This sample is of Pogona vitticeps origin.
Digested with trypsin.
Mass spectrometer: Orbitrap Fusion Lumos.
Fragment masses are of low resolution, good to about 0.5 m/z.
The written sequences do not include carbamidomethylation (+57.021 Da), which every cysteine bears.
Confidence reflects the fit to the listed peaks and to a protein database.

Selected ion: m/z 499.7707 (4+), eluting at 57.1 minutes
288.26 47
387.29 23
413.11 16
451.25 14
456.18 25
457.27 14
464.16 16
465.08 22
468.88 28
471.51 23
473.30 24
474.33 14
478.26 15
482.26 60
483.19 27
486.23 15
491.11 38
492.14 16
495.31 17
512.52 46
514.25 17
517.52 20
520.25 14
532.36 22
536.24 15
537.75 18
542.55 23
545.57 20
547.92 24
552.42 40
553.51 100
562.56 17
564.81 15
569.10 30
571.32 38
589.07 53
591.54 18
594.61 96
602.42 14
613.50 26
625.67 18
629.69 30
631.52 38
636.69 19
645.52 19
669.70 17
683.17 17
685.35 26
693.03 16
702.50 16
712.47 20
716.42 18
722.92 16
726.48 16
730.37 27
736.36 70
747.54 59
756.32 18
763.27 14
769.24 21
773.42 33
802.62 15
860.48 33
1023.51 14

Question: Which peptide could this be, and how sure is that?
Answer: SQFRIDLLSYGNKADLR (prob. 0.99)

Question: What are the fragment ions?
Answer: y2 = 288.26 | y5 = 602.42 | y6 = 716.42 | y7 = 773.42 | y8^2 = 468.88 | y9 = 1023.51 | y9^2 = 512.52 | y10^2 = 569.10 | y11^2 = 625.67 | y12^2 = 683.17 | y15^3 = 594.61 | b6 = 747.54 | b7 = 860.48 | b6-NH3 or y13-H2O^2 = 730.37

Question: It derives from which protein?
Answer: Myozenin-1 isoform X1 (MYOZ1, A0A6J0TEF1), residues 209 to 225.